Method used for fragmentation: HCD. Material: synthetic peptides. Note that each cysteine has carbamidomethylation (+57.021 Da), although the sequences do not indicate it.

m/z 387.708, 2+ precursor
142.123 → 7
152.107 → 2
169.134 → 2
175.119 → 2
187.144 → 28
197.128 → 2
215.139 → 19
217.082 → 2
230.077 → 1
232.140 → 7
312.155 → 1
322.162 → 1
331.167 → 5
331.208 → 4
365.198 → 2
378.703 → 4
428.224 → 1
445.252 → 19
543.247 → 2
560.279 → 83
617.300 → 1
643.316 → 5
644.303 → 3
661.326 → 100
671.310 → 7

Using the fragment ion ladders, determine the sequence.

For precursor m/z 387.708 and charge 2+: neutral mass 773.401 Da.

y ladder (C-terminus first), start = water + proton (19.018):
y1 175.119: +156.101 = R
y2 232.140: +57.021 = G
y3 331.208: +99.068 = V
y4 445.252: +114.044 = N
y5 560.279: +115.027 = D
y6 661.326: +101.047 = T
MH+ minus the last y ion: 113.08 = L/I

matched_peptide = ITDNVGR; calculated_mass = 773.403 Da. Caveat: nothing in these steps tells L from I.

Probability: 99%
Explained peaks: y1 175.119 | y2 232.140 | y3 331.208 | y4 445.252 | y5 560.279 | y6 661.326 | y6²⁺ 331.167 | b2 215.139 | y4-NH3 428.224 | y5-NH3 543.247 | y6-H2O 643.316 | y6-NH3 644.303 | y6-H2O²⁺ 322.162 | b2-H2O 197.128 | b3-H2O 312.155 | a2 187.144 | prec-H2O²⁺ 378.703 | int(TD) 217.082 | int(DN) 230.077